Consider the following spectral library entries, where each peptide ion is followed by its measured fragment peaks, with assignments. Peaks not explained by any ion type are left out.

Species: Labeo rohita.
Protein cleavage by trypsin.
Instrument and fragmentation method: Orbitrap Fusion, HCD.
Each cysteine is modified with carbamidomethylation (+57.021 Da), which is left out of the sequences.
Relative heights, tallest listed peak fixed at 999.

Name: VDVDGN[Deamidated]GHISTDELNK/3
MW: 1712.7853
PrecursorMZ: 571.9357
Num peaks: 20
110.070 180 imm(H)
129.101 832 y1-18
130.085 264 y1-17
147.111 526 y1
187.106 999 a2
215.101 582 b2
244.127 111 y2-17
261.153 282 y2
503.278 114 y4
528.768 121 y9^2
557.279 152 y10^2
643.297 417 y12^2
692.303 144 y13-17^2
700.814 386 y13^2
719.348 107 y6
750.352 382 y14^2
806.381 345 y7
807.853 161 y15^2
919.459 176 y8
920.466 188 y8 M+1
Estimated probability: 95%

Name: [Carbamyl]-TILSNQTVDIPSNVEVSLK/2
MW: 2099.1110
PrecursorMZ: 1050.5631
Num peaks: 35
129.101 38 y1-18
130.085 28 y1-17
145.060 28 b1
147.111 73 y1
173.126 43 int(LS-28)
201.122 60 int(LS)
240.132 430 b2-18
243.107 65 int(NQ)
258.143 175 b2
260.194 39 y2
299.131 40 int(PSN)
330.138 62 int(SNQ)
347.225 144 y3
371.226 271 b3
398.198 73 int(PSNV)
440.242 38 b4-18
443.219 44 int(LSNQ)
446.294 88 y4
458.256 124 b4
527.239 116 int(PSNVE)
554.293 33 b5-18
575.339 87 y5
626.311 105 int(PSNVEV)
683.328 35 b6-17
700.355 112 b6
783.391 113 b7-18
801.399 91 b7
882.466 43 b8-18
972.527 999 y9
998.472 51 b9-17
1085.610 169 y10
1200.639 261 y11
1201.635 267 y11 M+1
1299.703 124 y12
1300.705 174 y12 M+1
Estimated probability: 90%